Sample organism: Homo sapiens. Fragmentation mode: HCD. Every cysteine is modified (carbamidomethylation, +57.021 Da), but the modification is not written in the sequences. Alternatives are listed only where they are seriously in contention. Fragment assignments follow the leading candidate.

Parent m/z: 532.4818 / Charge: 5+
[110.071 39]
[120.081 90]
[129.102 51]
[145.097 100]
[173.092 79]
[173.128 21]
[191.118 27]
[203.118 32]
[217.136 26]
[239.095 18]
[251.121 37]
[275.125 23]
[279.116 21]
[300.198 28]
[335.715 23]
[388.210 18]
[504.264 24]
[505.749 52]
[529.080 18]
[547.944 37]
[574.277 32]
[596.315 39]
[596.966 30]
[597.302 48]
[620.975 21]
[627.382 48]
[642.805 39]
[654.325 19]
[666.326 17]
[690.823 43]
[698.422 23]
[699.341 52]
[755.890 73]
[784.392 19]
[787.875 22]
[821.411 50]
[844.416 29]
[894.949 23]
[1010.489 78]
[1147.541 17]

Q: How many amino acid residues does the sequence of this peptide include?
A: A total of 24 residues.

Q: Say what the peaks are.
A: 110.071 = immonium H, 120.081 = immonium F, 129.102 = y1-H2O, 145.097 = a2, 173.092 = b2, 251.121 = int(FM-CO), 275.125 = int(HH), 279.116 = int(FM), 388.210 = int(IHH), 504.264 = y13+++, 505.749 = y9++, 529.080 = prec-NH3^5, 547.944 = y14+++, 574.277 = y10++, 596.315 = y5, 596.966 = y15+++, 597.302 = y15+++ isotope, 627.382 = b6, 642.805 = y11++, 654.325 = y17+++, 698.422 = b7, 755.890 = y13++, 784.392 = y7, 821.411 = y14++, 894.949 = y15++, 1010.489 = y9, 1147.541 = y10

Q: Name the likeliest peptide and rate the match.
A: TAVKNLATAFMIIHHPESTPHQSK, 99%

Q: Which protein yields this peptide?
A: Beta-taxilin (TXLNB, Q8N3L3), residues 498 to 521.

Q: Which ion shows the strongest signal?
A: What appears at m/z 145.097 is a2, namely the first 2 residues (TA), charge 1+, minus CO.

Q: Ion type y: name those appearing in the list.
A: y5, y7, y9, y10, y11, y13, y14, y15 and y17.

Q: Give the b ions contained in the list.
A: b2, b6 and b7.